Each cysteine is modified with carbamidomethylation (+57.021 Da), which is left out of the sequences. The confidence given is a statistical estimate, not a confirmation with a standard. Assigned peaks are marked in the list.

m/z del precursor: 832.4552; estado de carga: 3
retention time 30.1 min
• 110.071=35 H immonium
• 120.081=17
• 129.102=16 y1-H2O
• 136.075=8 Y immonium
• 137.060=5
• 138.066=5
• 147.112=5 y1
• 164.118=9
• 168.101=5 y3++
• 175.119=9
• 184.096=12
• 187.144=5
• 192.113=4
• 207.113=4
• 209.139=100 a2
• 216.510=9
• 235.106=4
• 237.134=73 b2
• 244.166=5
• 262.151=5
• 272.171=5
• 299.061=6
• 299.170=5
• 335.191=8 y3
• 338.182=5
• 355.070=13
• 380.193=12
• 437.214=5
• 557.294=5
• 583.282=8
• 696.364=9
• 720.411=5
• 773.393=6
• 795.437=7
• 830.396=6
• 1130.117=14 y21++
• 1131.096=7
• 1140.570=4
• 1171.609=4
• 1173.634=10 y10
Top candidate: HVPGGGSVQIVYKPVDLSK[Succinyl]VTSK, probability 0.60; other, probability 0.40

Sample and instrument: organism=Mus musculus. The study asks how lysine succinylation of brain proteins changes after intracerebral hemorrhage in mice. Hemorrhage was induced by collagenase injection into the left striatum, with saline-injected sham controls. Brain tissue was taken 3 days later for label-free quantitative succinylproteomics, with three biological replicates per group. The sample: strain: C57BL/6; material: brain tissue; treatment: sham (saline injection); time: 3 days after surgery; extract: succinyllysine-enriched peptides. Cleaved with trypsin. MS instrument: Q Exactive HF | fragmentation: HCD.